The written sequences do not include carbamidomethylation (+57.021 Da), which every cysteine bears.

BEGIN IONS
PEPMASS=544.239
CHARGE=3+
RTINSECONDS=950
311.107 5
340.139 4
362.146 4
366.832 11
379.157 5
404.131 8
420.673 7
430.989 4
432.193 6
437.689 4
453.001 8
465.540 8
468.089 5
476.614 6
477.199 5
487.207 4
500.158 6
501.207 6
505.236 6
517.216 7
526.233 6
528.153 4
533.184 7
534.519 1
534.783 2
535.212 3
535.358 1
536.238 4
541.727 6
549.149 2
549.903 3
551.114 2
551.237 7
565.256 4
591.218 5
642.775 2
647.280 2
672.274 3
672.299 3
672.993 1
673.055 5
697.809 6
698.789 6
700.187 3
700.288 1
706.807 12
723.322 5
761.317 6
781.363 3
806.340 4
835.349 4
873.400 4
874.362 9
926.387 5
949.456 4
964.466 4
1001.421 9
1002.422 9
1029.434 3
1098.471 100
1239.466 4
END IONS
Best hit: AFQGEPGANSHEACR
Certainty: uncertain
Peaks accounted for:
501.207 y9++
517.216 y4-H2O+
642.775 y12++
672.299 y5+
697.809 y13-H2O++
706.807 y13++
926.387 y8-H2O+
1001.421 y9+
1002.422 y9+ M+1
1098.471 y10+

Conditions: Sample from Caulobacter vibrioides NA1000. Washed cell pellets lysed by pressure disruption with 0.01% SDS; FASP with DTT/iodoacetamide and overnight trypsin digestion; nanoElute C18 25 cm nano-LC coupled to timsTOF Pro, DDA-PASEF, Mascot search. Sample details: strain: NA1000; material: whole cells. Digestion: trypsin. Data were collected on timsTOF Pro.